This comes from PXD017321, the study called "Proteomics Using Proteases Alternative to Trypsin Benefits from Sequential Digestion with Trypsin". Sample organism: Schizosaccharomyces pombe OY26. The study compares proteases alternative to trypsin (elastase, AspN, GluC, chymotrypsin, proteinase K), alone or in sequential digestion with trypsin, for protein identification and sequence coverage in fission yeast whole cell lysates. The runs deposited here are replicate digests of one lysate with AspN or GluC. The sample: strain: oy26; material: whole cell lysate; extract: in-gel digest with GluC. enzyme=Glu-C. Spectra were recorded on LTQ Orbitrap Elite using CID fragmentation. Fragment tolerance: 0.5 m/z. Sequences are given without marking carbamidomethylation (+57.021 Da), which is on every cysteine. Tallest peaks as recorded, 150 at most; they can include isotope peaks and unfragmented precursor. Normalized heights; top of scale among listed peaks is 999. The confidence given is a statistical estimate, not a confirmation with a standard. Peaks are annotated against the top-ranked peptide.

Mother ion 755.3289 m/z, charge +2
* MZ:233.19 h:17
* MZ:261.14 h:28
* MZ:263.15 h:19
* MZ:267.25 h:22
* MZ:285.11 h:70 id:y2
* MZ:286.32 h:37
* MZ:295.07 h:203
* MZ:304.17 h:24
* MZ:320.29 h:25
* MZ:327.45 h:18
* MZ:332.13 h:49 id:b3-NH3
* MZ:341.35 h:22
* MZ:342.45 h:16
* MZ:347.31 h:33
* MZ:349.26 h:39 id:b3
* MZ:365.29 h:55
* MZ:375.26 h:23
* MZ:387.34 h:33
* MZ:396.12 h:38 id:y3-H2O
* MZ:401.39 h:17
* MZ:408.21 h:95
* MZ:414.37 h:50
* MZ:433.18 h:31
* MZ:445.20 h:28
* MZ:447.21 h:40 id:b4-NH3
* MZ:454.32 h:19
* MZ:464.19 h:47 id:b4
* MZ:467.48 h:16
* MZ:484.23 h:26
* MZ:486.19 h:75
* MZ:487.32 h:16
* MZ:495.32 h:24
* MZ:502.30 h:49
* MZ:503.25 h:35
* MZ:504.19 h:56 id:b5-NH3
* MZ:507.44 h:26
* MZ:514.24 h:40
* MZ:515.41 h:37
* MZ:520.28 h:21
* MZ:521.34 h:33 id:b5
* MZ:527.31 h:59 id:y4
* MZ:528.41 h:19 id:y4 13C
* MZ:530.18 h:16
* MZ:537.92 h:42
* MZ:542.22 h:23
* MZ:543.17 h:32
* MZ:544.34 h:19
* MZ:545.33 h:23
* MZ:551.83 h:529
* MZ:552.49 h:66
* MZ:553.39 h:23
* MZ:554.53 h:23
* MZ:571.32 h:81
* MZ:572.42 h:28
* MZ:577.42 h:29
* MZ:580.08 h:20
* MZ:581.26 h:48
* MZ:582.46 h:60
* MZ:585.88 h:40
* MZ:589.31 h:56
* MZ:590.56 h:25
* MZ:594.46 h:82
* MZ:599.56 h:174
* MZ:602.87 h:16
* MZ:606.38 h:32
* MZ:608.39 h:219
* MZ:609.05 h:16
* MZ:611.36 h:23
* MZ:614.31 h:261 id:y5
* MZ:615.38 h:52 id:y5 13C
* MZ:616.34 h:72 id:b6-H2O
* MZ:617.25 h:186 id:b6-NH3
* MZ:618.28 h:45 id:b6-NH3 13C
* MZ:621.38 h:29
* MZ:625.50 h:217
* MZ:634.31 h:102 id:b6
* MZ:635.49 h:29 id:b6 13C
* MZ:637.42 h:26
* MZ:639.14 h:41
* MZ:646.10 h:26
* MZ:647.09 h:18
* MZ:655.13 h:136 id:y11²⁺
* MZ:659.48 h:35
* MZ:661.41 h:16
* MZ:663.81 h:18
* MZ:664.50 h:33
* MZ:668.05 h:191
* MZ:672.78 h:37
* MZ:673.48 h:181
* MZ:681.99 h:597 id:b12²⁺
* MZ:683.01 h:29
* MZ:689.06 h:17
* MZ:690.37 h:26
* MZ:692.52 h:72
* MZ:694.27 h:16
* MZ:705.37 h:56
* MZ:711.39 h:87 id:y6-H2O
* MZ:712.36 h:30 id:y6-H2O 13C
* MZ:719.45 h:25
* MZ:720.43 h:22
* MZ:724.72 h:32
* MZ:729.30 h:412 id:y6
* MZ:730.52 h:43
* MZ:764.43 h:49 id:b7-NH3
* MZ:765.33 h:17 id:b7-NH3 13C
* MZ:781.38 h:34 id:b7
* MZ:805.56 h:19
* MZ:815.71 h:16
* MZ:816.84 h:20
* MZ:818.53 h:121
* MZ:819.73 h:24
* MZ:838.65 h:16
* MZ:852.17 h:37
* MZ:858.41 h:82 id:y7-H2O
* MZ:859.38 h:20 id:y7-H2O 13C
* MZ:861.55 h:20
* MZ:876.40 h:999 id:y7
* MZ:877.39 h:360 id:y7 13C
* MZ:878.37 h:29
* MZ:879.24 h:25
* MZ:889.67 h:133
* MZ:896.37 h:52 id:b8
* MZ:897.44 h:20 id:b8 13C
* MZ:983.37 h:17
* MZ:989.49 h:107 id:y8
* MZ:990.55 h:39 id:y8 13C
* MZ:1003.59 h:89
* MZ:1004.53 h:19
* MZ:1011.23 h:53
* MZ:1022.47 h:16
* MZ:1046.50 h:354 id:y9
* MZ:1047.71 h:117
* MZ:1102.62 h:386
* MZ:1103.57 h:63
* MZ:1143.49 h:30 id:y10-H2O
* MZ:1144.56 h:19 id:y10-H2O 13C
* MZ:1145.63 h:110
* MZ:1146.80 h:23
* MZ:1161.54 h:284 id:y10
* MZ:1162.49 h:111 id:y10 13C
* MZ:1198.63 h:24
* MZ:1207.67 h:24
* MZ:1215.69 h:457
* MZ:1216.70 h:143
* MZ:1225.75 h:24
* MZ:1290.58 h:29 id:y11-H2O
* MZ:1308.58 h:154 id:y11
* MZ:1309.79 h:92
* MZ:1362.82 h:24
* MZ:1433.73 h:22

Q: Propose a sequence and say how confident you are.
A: SNFDGLFDSLEHE, probability 0.99